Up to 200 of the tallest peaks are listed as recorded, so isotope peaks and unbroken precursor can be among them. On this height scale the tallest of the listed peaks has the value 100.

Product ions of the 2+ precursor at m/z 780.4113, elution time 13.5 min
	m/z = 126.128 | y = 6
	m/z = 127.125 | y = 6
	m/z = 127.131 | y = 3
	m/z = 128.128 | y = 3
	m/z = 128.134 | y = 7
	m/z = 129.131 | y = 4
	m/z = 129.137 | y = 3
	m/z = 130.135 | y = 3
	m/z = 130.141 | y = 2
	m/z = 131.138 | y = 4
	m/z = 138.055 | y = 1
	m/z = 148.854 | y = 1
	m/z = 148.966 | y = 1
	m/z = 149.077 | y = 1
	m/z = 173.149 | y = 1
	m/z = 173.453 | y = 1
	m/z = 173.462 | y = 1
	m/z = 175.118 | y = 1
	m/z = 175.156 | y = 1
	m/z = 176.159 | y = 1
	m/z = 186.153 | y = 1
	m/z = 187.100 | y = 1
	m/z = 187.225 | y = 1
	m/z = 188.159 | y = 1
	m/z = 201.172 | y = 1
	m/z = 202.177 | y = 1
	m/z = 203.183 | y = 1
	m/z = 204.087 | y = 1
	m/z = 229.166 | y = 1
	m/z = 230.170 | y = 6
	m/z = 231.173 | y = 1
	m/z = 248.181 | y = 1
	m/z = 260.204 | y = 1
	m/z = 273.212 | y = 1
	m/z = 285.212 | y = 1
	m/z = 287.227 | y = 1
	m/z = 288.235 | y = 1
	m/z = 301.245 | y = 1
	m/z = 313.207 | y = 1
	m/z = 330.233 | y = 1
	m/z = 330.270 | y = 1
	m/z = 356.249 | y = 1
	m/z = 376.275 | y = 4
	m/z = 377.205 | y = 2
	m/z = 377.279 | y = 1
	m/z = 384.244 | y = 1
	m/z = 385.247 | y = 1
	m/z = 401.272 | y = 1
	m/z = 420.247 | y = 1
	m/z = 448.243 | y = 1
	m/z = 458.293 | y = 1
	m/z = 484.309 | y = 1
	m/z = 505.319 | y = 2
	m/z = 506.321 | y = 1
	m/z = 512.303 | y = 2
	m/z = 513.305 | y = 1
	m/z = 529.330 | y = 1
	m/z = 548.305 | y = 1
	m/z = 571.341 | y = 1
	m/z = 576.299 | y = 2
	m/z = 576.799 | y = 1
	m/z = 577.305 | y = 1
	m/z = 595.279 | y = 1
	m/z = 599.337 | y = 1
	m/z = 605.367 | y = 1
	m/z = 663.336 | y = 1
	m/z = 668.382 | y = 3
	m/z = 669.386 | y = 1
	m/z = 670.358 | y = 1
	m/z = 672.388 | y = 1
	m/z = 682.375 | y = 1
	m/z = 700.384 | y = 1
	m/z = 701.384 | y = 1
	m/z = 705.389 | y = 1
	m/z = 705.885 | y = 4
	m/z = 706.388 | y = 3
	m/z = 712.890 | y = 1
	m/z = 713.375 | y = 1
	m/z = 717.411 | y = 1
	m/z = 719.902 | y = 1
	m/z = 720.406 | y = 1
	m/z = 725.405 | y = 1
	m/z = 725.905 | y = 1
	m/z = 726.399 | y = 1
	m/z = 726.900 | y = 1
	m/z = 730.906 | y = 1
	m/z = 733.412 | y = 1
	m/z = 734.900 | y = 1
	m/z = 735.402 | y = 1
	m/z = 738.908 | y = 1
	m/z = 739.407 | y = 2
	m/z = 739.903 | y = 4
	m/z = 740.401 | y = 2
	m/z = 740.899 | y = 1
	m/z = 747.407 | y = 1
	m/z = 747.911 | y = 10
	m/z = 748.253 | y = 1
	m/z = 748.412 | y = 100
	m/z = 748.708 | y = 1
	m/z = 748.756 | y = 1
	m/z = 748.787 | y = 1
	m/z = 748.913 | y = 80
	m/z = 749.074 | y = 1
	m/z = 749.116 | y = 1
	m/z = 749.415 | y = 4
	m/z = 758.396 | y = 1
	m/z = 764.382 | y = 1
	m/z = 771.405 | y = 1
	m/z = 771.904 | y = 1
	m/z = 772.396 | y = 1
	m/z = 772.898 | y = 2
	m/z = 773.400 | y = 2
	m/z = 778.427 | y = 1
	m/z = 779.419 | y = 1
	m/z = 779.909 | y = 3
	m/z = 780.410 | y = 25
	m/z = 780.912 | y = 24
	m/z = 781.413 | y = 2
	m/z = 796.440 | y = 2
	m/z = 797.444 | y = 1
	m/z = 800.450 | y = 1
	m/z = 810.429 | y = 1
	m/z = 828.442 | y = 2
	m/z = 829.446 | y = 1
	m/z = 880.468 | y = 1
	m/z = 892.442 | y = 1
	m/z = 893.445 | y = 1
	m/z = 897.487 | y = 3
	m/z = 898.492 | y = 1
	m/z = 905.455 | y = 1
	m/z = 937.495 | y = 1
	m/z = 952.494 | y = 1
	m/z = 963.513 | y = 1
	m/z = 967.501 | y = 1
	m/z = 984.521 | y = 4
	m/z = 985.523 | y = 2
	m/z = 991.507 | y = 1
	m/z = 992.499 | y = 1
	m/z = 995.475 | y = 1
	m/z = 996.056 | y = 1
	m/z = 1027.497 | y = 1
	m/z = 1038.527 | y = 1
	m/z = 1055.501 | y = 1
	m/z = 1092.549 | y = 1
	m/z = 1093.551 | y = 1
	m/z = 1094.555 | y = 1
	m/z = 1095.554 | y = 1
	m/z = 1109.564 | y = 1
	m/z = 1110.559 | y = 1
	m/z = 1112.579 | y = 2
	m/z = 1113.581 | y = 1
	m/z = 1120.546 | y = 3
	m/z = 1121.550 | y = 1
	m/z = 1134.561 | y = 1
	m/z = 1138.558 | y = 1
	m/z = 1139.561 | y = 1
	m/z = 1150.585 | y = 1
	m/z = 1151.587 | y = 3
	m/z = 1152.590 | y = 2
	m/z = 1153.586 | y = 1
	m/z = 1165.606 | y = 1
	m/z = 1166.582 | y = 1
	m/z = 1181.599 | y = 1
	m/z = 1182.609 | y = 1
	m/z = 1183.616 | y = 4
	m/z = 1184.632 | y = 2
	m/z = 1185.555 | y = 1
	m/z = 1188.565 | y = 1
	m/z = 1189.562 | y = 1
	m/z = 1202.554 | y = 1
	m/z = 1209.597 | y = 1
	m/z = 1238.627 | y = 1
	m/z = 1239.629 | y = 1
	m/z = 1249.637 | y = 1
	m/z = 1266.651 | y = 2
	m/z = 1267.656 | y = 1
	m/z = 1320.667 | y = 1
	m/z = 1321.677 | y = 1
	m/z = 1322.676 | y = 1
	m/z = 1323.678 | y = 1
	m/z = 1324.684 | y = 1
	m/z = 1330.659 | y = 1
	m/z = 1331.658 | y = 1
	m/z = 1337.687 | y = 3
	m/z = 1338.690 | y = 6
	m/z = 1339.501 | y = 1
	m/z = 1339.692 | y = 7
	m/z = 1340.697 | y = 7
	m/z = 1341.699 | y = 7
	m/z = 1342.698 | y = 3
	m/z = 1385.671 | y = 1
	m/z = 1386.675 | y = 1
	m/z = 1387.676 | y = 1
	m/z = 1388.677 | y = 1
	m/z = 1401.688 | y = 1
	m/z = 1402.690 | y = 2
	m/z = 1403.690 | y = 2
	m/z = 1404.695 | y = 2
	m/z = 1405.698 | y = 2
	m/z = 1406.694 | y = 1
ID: [+229.1629]-SMQRC[+57.0215]YEK[+229.1629] (0.90)
Formula: C60[13C]8H112N16[15N]2O19S2 | Calculated mass: 1558.8002 Da | Mass error: +5.1 ppm | Share of listed intensity explained: 27% | Bonds covered: 5 of 7 | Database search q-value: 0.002 | Protein match: Uveal autoantigen with coiled-coil domains and ankyrin repeats (UACA, Q9BZF9) | Measured neutral mass: 1558.808 Da | Order not fixed by the main ion series: S1-M2, R4-C5
What each peak is: 780.410 (parent^2), 780.912 (parent^2+i), 128.134 (reporter), 230.170 (intact tag), 127.125 (reporter), 126.128 (reporter), 376.275 (y1), 129.131 (reporter), 984.521 (y5), 131.138 (reporter), 128.128 (reporter), 130.135 (reporter), 127.131 (reporter), 668.382 (y3), 129.137 (reporter), 505.319 (y2), 130.141 (reporter), 1112.579 (y6), 576.299 (b3), 781.413 (parent^2+2i), 985.523 (y5+i), 771.904 (parent-NH3^2), 1113.581 (y6+i), 771.405 (parent-H2O^2), 448.243 (b2), 892.442 (b5), 669.386 (y3+i), 1095.554 (y6-NH3), 377.279 (y1+i), 506.321 (y2+i), 1055.501 (b6), 1094.555 (y6-H2O), 577.305 (b3+i), 1027.497 (a6), 231.173 (intact tag+i), 893.445 (b5+i), 420.247 (a2), 967.501 (y5-NH3), 548.305 (a3)

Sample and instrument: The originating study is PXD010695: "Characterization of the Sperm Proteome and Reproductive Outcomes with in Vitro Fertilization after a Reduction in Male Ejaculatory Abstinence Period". Sample: Homo sapiens. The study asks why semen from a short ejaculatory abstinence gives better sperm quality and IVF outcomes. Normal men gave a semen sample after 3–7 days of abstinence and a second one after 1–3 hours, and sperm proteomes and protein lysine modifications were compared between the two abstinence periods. Experimental condition: material: sperm from semen; clinical group: normal. Enzymatic digestion was performed using trypsin. Acquisition details: instrument Orbitrap Fusion, fragmentation HCD.